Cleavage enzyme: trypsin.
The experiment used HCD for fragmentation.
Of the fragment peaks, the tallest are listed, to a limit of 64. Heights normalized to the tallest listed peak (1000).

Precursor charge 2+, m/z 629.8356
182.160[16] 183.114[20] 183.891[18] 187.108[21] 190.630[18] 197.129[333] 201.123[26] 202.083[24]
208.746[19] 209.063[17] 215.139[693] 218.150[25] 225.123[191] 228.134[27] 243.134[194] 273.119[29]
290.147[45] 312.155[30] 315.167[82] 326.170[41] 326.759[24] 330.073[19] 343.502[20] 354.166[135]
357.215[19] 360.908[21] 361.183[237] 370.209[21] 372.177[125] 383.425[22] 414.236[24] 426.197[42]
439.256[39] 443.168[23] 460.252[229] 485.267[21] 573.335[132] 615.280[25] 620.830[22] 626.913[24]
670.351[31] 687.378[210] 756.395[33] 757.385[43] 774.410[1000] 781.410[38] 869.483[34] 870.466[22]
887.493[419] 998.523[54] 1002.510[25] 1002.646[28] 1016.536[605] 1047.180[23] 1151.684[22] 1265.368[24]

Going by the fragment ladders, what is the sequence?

A neutral mass of 1257.657 Da follows from the precursor at m/z 629.8356 with charge 2+.

y ions read from the C-terminal end; the starting point is water plus a proton (19.018):
y2 290.147: +271.129 = possibly D + R (order not shown)
y3 361.183: +71.036 = A
y4 460.252: +99.069 = V
y5 573.335: +113.083 = L/I
y6 687.378: +114.043 = N
y7 774.410: +87.032 = S
y8 887.493: +113.083 = L/I
y9 1016.536: +129.043 = E
From the last y ion to the intact peptide (MH+): 242.13 = possibly E + L/I, or K + N (order not shown)

Starting from a proton (1.007), the b series reads from the N-terminus:
b2 243.134: +242.127 = possibly E + L/I, or K + N (order not shown)
b3 372.177: +129.043 = E

The steps fix {242.127}ELSNLVA{271.129}, where a mass stands for residues that they leave open. L is written for L/I.

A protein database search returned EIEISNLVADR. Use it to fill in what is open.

The gap of 242.127 is EI, calculated 242.127.
The gap of 271.129 is DR, calculated 271.128.
The peptide's calculated mass is 1257.656 Da.

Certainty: 0.99
Peak assignments:
183.114 int(IS-H2O)
201.123 int(IS)
202.083 int(SN)
215.139 a2+
225.123 b2-H2O+
228.134 int(NL)
243.134 b2+
273.119 y2-NH3+
290.147 y2+
315.167 int(ISN)
354.166 b3-H2O+
361.183 y3+
372.177 b3+
414.236 int(SNLV)
460.252 y4+
573.335 y5+
620.830 prec-H2O++
670.351 y6-NH3+
687.378 y6+
756.395 y7-H2O+
757.385 y7-NH3+
774.410 y7+
781.410 b7-H2O+
869.483 y8-H2O+
870.466 y8-NH3+
887.493 y8+
998.523 y9-H2O+
1016.536 y9+